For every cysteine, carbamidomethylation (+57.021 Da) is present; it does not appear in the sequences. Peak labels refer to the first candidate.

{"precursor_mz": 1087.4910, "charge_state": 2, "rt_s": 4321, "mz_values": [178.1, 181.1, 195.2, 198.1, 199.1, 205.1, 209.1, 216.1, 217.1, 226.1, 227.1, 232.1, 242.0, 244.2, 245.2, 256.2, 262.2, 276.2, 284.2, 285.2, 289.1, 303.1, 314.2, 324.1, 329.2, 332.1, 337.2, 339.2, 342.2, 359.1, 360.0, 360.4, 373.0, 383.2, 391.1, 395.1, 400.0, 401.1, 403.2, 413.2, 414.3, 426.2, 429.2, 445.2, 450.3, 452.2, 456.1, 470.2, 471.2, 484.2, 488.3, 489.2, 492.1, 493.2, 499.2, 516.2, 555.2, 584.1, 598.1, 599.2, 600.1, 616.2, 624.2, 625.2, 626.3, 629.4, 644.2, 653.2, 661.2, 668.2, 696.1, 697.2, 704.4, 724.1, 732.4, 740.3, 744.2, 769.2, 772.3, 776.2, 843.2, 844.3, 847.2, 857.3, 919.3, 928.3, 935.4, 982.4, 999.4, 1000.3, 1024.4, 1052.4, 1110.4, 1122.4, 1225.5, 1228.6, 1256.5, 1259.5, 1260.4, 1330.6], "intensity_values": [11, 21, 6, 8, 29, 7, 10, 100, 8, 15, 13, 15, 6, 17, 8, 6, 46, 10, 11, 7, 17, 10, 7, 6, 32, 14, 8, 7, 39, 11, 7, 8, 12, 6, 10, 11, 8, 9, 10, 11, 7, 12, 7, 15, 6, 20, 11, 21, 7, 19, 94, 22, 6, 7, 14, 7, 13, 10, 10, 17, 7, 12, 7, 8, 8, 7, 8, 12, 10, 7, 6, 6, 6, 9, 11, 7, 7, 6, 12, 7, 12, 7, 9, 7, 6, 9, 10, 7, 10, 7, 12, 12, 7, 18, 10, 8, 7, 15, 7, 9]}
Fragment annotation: y2 +DK (262.2), y3 +E (391.1), y4 +P (488.3), y5 +Q (616.2), y6 +C (776.2), y7 +A (847.2), y10 +GFA (1122.4), y11 +H (1259.5), y12 +A (1330.6), b2 +SQ (216.1), b3 +L (329.2), b10 (1052.4), b12 +GF (1256.5), b2-H2O (198.1), b2-NH3 (199.1), b4-NH3 (383.2), a12 (1228.6), b6-H2O or y5-NH3 (599.2), y4 isotope (489.2), y11 isotope (1260.4)
Suggested sequence: SQLACGNLAHGFAACQPEDK
Match confidence: 0.99
Modifications: only the fixed ones; Chemical formula: C90H140N28O31S2; Mass error: -0.3 ppm; Intensity explained: 37%; Cleavages seen: 12 of 19; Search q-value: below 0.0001; Taxon: Escherichia coli; Neutral mass: 2172.967 Da; Stretches of unproven order: S1-Q2, A4-L8, G11-F12, D19-K20

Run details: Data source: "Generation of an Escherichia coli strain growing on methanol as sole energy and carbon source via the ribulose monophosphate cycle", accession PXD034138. Source species: Escherichia coli. The study compares the proteome of an ancestral methanol-dependent Escherichia coli strain (BW25113 ΔfrmA ΔtpiA expressing mdh, hps and phi) grown on methanol plus pyruvate with that of an evolved synthetic methylotroph grown on methanol alone. Five biological replicate cultures per strain were harvested at mid-exponential phase and analysed by label-free proteomics. Sample conditions: material: cells. Proteins were subjected to digestion with trypsin. Acquired on Orbitrap Fusion Lumos. Fragment tolerance: 0.5 m/z.